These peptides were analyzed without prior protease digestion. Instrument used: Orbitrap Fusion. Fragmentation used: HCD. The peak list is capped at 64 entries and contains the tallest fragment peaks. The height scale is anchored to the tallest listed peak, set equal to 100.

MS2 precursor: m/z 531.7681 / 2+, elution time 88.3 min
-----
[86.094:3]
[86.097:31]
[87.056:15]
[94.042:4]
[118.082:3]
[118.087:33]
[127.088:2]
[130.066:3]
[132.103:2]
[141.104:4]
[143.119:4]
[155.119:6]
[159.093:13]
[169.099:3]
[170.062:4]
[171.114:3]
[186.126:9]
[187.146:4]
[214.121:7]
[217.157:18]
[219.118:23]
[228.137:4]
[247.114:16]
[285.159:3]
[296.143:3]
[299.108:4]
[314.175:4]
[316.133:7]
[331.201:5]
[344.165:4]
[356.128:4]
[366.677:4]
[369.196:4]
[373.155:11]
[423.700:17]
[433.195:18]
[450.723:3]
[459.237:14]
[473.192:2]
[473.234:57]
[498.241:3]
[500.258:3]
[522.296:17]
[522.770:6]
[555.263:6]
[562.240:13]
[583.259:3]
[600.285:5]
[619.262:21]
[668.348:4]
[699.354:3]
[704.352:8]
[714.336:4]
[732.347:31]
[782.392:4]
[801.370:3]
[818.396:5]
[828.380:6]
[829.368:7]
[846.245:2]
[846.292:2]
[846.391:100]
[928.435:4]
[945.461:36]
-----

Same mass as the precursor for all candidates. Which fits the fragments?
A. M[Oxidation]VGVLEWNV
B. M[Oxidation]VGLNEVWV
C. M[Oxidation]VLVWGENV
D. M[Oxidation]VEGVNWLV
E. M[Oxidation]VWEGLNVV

M[Oxidation]VWEGLNVV, option E. b and y ions matched to peaks: 3 for A, 3 for B, 3 for C, 3 for D and 10 for E.

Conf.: 99%
Fragment ions:
mz,ion
86.10,imm. L/I
87.06,imm. N
118.09,y1
143.12,GL-CO internal
159.09,imm. W
171.11,GL internal
186.13,NV-CO internal
214.12,NV internal
217.16,y2
219.12,a2
228.14,LN internal
247.11,b2
285.16,GLN internal
314.18,y3-NH3
316.13,WE internal
331.20,y3
369.20,b3-CH4SO
373.16,WEG internal
433.20,b3
498.24,b4-CH4SO
522.77,p-H2O²⁺
555.26,b5-CH4SO
562.24,b4
619.26,b5
668.35,b6-CH4SO
704.35,a6
714.34,b6-H2O
732.35,b6
782.39,b7-CH4SO
818.40,a7
828.38,b7-H2O
829.37,b7-NH3
846.39,b7
928.44,b8-NH3
945.46,b8